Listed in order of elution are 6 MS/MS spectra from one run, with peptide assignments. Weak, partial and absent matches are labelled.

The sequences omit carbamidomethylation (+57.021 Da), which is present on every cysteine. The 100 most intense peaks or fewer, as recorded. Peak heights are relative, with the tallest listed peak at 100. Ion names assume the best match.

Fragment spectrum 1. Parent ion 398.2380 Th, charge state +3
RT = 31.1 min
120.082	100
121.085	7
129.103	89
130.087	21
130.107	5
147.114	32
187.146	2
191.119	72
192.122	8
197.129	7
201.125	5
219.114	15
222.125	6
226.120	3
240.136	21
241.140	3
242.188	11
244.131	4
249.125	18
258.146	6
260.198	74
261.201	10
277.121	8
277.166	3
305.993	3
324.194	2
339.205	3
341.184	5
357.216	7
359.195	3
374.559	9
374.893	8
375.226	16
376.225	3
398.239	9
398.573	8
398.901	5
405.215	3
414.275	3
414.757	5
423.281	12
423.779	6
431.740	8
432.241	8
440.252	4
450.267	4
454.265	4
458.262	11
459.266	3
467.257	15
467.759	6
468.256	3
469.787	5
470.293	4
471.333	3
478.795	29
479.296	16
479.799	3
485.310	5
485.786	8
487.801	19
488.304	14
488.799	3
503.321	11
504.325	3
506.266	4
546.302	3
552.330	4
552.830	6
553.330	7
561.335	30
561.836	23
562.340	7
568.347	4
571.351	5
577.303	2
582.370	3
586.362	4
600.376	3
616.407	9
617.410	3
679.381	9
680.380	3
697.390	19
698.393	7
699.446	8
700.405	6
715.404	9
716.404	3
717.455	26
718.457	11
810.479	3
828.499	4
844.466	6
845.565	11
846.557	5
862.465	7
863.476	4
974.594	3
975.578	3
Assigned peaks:
  120.082 imm F
  121.085 imm F isotope
  129.103 y(1)-H2O
  130.087 y(1)-NH3
  130.107 y(1)-H2O isotope
  147.114 y(1)
  191.119 a(2)
  192.122 a(2) isotope
  219.114 b(2)
  240.136 int(EK-H2O)
  241.140 int(EK-H2O) isotope
  242.188 y(2)-H2O
  244.131 int(KD)
  249.125 int(FE-CO)
  258.146 int(EK)
  260.198 y(2)
  261.201 y(2) isotope
  277.121 int(FE)
  341.184 int(EKT-H2O)
  357.216 y(3)-H2O
  359.195 int(EKT)
  374.559 y(9)^3+
  374.893 y(9)^3+ isotope
  375.226 y(3)
  398.239 parent^3+
  398.573 parent^3+ isotope
  405.215 int(FEK)
  414.275 y(7)-H2O^2+
  423.281 y(7)^2+
  423.779 y(7)^2+ isotope
  458.262 int(TLKD)
  459.266 int(TLKD) isotope
  467.257 b(8)^2+
  467.759 b(8)^2+ isotope
  471.333 int(KTLK)
  478.795 y(8)-H2O^2+
  479.296 y(8)-H2O^2+ isotope
  479.799 y(8)-H2O^2+ 2nd isotope
  485.310 y(4)-H2O
  487.801 y(8)^2+
  488.304 y(8)^2+ isotope
  503.321 y(4)
  504.325 y(4) isotope
  506.266 int(FEKT)
  552.330 y(9)-H2O^2+
  561.335 y(9)^2+
  561.836 y(9)^2+ isotope
  562.340 y(9)^2+ 2nd isotope
  577.303 b(5)
  616.407 y(5)
  617.410 y(5) isotope
  699.446 y(6)-H2O
  717.455 y(6)
  718.457 y(6) isotope
  974.594 y(8)
Possible identities:
- AFEKTLKDLK | 99%
Chemical formula: C55H93N13O16 | Mass error: +4.9 ppm | Share of listed intensity explained: 79% | Cleavages seen: 9 of 9 | Measured neutral mass: 1191.692 Da | Order taken from the database: none

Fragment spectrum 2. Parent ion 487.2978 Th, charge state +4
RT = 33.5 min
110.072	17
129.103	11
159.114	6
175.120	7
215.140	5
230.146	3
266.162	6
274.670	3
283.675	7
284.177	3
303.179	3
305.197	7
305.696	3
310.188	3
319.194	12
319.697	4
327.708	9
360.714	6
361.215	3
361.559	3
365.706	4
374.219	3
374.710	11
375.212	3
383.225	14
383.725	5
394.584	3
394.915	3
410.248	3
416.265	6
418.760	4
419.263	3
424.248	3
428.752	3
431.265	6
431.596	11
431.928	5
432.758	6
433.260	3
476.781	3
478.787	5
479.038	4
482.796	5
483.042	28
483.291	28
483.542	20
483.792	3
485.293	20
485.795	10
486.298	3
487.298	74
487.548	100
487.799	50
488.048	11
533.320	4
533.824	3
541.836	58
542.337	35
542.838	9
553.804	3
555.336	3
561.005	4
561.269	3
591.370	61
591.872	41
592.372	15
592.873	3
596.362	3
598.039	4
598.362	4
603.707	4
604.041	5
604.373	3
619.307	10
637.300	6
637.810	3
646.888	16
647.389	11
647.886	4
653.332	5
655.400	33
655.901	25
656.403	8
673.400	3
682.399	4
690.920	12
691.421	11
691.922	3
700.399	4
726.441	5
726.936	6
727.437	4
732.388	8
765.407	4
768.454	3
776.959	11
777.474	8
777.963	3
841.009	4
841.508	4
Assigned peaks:
  110.072 imm H
  175.120 y(1)
  266.162 b(2)
  274.670 b(5)-H2O^2+
  283.675 b(5)^2+
  284.177 b(5)^2+ isotope
  303.179 y(2)
  310.188 b(6)-H2O^2+
  319.194 b(6)^2+
  319.697 b(6)^2+ isotope
  361.559 y(8)^3+
  374.219 b(7)-H2O^2+
  374.710 b(7)-NH3^2+
  375.212 b(7)-NH3^2+ isotope
  383.225 b(7)^2+
  383.725 b(7)^2+ isotope
  394.584 y(9)^3+
  394.915 y(9)^3+ isotope
  416.265 y(3)
  424.248 b(8)-NH3^2+
  428.752 y(6)^2+
  432.758 b(8)^2+
  433.260 b(8)^2+ isotope
  476.781 y(7)-NH3^2+
  482.796 parent-H2O^4+
  483.042 parent-NH3^4+
  483.291 parent-NH3^4+ isotope
  483.542 parent-NH3^4+ 2nd isotope
  483.792 parent-NH3^4+ 3rd isotope
  485.293 y(7)^2+
  485.795 y(7)^2+ isotope
  486.298 y(7)^2+ 2nd isotope
  487.298 parent^4+
  487.548 parent^4+ isotope
  487.799 parent^4+ 2nd isotope
  488.048 parent^4+ 3rd isotope
  533.320 y(8)-NH3^2+
  533.824 y(8)-NH3^2+ isotope
  541.836 y(8)^2+
  542.337 y(8)^2+ isotope
  542.838 y(8)^2+ 2nd isotope
  561.005 y(14)^3+
  591.370 y(9)^2+
  591.872 y(9)^2+ isotope
  592.372 y(9)^2+ 2nd isotope
  592.873 y(9)^2+ 3rd isotope
  603.707 y(15)^3+
  604.041 y(15)^3+ isotope
  604.373 y(15)^3+ 2nd isotope
  646.888 y(10)-NH3^2+
  647.389 y(10)-NH3^2+ isotope
  647.886 y(10)-NH3^2+ 2nd isotope
  655.400 y(10)^2+
  655.901 y(10)^2+ isotope
  656.403 y(10)^2+ 2nd isotope
  682.399 y(11)-NH3^2+
  690.920 y(11)^2+
  691.421 y(11)^2+ isotope
  691.922 y(11)^2+ 2nd isotope
  700.399 y(5)
  726.441 y(12)^2+
  726.936 y(12)^2+ isotope
  727.437 y(12)^2+ 2nd isotope
  768.454 y(13)-NH3^2+
  776.959 y(13)^2+
  841.009 y(14)^2+
  841.508 y(14)^2+ isotope
Possible identities:
- HKKTAAQVLIRFHIQR | 99%
Chemical formula: C88H148N30O20 | Mass error: +6.9 ppm | Share of listed intensity explained: 84% | Cleavages seen: 14 of 15 | Measured neutral mass: 1945.162 Da | Order taken from the database: F12-H13

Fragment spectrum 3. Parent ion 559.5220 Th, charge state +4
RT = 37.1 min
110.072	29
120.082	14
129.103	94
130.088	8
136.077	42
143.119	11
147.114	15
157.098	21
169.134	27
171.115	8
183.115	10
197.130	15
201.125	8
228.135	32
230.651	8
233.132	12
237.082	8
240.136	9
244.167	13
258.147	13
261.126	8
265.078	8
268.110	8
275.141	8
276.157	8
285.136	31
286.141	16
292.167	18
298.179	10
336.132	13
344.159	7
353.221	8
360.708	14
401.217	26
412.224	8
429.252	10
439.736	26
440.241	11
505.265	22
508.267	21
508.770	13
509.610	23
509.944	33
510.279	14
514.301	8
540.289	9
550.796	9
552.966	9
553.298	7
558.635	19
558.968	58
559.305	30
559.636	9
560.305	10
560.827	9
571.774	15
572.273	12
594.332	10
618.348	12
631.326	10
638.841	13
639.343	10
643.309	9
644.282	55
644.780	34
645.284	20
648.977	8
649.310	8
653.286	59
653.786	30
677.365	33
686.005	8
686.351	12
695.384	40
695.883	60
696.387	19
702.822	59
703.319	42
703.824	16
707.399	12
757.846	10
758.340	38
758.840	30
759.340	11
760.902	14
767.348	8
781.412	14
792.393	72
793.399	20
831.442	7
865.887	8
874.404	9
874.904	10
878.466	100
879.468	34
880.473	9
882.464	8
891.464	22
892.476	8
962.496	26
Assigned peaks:
  110.072 imm H
  129.103 y(1)-H2O
  130.088 y(1)-NH3
  136.077 imm Y
  147.114 y(1)
  258.147 y(2)-H2O
  275.141 b(2)-NH3
  276.157 y(2)
  292.167 b(2)
  298.179 int(PVT)
  344.159 int(TNQ)
  412.224 int(PVTN)
  439.736 y(7)^2+
  440.241 y(7)^2+ isotope
  505.265 y(4)
  508.267 y(8)^2+
  508.770 y(8)^2+ isotope
  618.348 y(5)
  686.351 b(6)-NH3
  781.412 y(6)
  831.442 b(7)
  878.466 y(7)
  879.468 y(7) isotope
  880.473 y(7) 2nd isotope
Possible identities:
- YKPVTNQVECHPYLTQEK isolated at M+1 | 50%
- YKPVTN[+0.9840]QVECHPYLTQEK | 30%
- YKPVTNQ[+0.9840]VECHPYLTQEK | 10%
Measured neutral mass: 2234.059 Da (M+1 peak)

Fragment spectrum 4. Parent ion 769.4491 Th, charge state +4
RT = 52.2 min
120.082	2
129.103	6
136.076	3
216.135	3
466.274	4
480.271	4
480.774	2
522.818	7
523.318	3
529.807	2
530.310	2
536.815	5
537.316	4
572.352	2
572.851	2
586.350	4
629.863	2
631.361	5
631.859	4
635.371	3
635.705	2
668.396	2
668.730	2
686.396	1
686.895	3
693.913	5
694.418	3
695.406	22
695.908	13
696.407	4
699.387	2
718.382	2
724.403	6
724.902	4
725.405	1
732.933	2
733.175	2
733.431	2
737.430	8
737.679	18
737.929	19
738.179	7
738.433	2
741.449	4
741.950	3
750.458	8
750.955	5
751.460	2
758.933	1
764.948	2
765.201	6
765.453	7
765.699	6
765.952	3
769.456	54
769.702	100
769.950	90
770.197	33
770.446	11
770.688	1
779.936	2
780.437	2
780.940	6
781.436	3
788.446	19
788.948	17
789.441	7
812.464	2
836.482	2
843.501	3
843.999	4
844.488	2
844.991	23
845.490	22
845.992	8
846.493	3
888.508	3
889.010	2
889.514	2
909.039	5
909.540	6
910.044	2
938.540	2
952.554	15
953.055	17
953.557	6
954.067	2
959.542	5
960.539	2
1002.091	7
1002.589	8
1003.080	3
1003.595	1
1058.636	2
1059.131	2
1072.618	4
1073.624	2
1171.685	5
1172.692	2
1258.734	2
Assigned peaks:
  120.082 imm F
  129.103 y(1)-H2O
  216.135 int(SK)
  480.271 b(8)^2+
  480.774 b(8)^2+ isotope
  522.818 y(8)^2+
  523.318 y(8)^2+ isotope
  536.815 b(9)^2+
  537.316 b(9)^2+ isotope
  586.350 b(10)^2+
  629.863 b(11)^2+
  635.371 y(15)^3+
  635.705 y(15)^3+ isotope
  668.396 y(16)^3+
  668.730 y(16)^3+ isotope
  686.396 y(11)-H2O^2+
  686.895 y(11)-NH3^2+
  693.913 b(12)^2+
  694.418 b(12)^2+ isotope
  695.406 y(11)^2+
  695.908 y(11)^2+ isotope
  696.407 y(11)^2+ 2nd isotope
  699.387 b(6)
  741.449 b(13)-H2O^2+
  741.950 b(13)-H2O^2+ isotope
  750.458 b(13)^2+
  750.955 b(13)^2+ isotope
  751.460 b(13)^2+ 2nd isotope
  764.948 parent-H2O^4+
  765.201 parent-NH3^4+
  765.453 parent-NH3^4+ isotope
  765.699 parent-NH3^4+ 2nd isotope
  765.952 parent-NH3^4+ 3rd isotope
  769.456 parent^4+
  769.702 parent^4+ isotope
  769.950 parent^4+ 2nd isotope
  770.197 parent^4+ 3rd isotope
  779.936 y(12)-NH3^2+
  780.437 y(12)-NH3^2+ isotope
  788.446 y(12)^2+
  788.948 y(12)^2+ isotope
  812.464 b(7)
  836.482 y(13)-NH3^2+
  843.501 b(14)^2+
  843.999 b(14)^2+ isotope
  844.991 y(13)^2+
  845.490 y(13)^2+ isotope
  845.992 y(13)^2+ 2nd isotope
  846.493 y(13)^2+ 3rd isotope
  909.039 y(14)^2+
  909.540 y(14)^2+ isotope
  910.044 y(14)^2+ 2nd isotope
  952.554 y(15)^2+
  953.055 y(15)^2+ isotope
  953.557 y(15)^2+ 2nd isotope
  954.067 y(15)^2+ 3rd isotope
  959.542 b(8)
  960.539 b(8) isotope
  1002.091 y(16)^2+
  1002.589 y(16)^2+ isotope
  1058.636 y(17)^2+
  1059.131 y(17)^2+ isotope
  1072.618 b(9)
  1073.624 b(9) isotope
  1171.685 b(10)
  1172.692 b(10) isotope
  1258.734 b(11)
Possible identities:
- AVKREDLFIVSKLWPTFFERPLVRK | 99%
Chemical formula: C147H232N38O34 | Mass error: +2.6 ppm | Share of listed intensity explained: 82% | Cleavages seen: 10 of 24 | Measured neutral mass: 3073.767 Da | Order taken from the database: A1-D6, P15-F17, F18-K25

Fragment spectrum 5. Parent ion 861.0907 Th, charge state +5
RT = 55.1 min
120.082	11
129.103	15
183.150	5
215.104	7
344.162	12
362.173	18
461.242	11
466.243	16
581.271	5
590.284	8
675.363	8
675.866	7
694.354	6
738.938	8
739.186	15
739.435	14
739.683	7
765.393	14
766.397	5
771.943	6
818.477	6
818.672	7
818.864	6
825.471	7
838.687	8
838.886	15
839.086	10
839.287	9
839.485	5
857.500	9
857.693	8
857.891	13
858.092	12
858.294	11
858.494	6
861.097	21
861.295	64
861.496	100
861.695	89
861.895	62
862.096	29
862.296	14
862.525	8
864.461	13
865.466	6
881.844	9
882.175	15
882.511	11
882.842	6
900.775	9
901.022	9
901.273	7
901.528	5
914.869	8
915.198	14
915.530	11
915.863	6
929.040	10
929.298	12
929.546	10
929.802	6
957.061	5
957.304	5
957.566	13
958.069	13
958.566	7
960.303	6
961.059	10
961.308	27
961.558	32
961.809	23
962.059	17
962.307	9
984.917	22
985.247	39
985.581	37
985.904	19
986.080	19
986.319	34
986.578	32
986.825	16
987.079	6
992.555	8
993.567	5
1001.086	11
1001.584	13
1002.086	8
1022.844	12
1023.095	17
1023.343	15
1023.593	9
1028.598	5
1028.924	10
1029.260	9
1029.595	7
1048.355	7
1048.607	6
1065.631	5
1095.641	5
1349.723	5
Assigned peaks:
  120.082 imm F
  215.104 b(2)
  344.162 b(3)-H2O
  362.173 b(3)
  461.242 b(4)
  466.243 y(4)
  581.271 y(5)
  590.284 b(5)
  675.363 b(12)^2+
  675.866 b(12)^2+ isotope
  694.354 y(6)
  765.393 y(7)
  766.397 y(7) isotope
  857.500 parent-H2O^5+
  857.693 parent-NH3^5+
  857.891 parent-NH3^5+ isotope
  858.092 parent-NH3^5+ 2nd isotope
  858.294 parent-NH3^5+ 3rd isotope
  861.097 parent^5+
  861.295 parent^5+ isotope
  861.496 parent^5+ 2nd isotope
  861.695 parent^5+ 3rd isotope
  864.461 y(8)
  865.466 y(8) isotope
  881.844 y(25)^3+
  882.175 y(25)^3+ isotope
  882.511 y(25)^3+ 2nd isotope
  882.842 y(25)^3+ 3rd isotope
  914.869 y(26)^3+
  915.198 y(26)^3+ isotope
  915.530 y(26)^3+ 2nd isotope
  915.863 y(26)^3+ 3rd isotope
  957.566 y(18)^2+
  958.069 y(18)^2+ isotope
  958.566 y(18)^2+ 2nd isotope
  961.558 b(27)^3+
  984.917 y(28)^3+
  985.247 y(28)^3+ isotope
  985.581 y(28)^3+ 2nd isotope
  992.555 y(9)
  1001.086 y(19)^2+
  1001.584 y(19)^2+ isotope
  1002.086 y(19)^2+ 2nd isotope
  1028.598 y(29)^3+
  1028.924 y(29)^3+ isotope
  1029.260 y(29)^3+ 2nd isotope
  1029.595 y(29)^3+ 3rd isotope
  1349.723 b(12)
Possible identities:
- [+42.0106]-ATFVELSTKAKMPIVGLGTWKSPLGKVKEAVKVAIDAGYR | 99%
Chemical formula: C198H326N50O54S | Mass error: +3.5 ppm | Share of listed intensity explained: 55% | Cleavages seen: 17 of 39 | Measured neutral mass: 4300.417 Da | Order taken from the database: A1-T2, L6-K11, P13-I14, G16-K21, P23-V27, K28-V31, A37-R40

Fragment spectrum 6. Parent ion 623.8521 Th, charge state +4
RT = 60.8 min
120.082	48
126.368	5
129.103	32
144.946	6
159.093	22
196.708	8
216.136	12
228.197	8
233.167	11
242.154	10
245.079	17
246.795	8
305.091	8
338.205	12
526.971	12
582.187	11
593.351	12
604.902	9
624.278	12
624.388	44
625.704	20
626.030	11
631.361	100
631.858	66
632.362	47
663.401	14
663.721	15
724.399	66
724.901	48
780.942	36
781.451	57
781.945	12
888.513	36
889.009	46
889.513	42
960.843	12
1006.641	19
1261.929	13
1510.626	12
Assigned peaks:
  120.082 imm F
  159.093 imm W
  216.136 int(SK)
  245.079 b(2)
  625.704 y(15)^3+
  631.361 y(10)^2+
  631.858 y(10)^2+ isotope
  632.362 y(10)^2+ 2nd isotope
  663.401 y(16)^3+
  724.399 y(11)^2+
  724.901 y(11)^2+ isotope
  780.942 y(12)^2+
  781.451 y(12)^2+ isotope
  781.945 y(12)^2+ 2nd isotope
  888.513 y(14)^2+
  889.009 y(14)^2+ isotope
  889.513 y(14)^2+ 2nd isotope
Possible identities:
- EDLFIVSKLWPTFFERPLVR | 90%
Chemical formula: C121H182N28O29 | Mass error: +6.6 ppm | Share of listed intensity explained: 70% | Cleavages seen: 7 of 19 | Measured neutral mass: 2491.379 Da | Order taken from the database: E1-D2, L3-F4, S7-K8, P11-R20

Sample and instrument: The sample comes from Homo sapiens. The digest was prepared with trypsin. Fragmentation technique: HCD.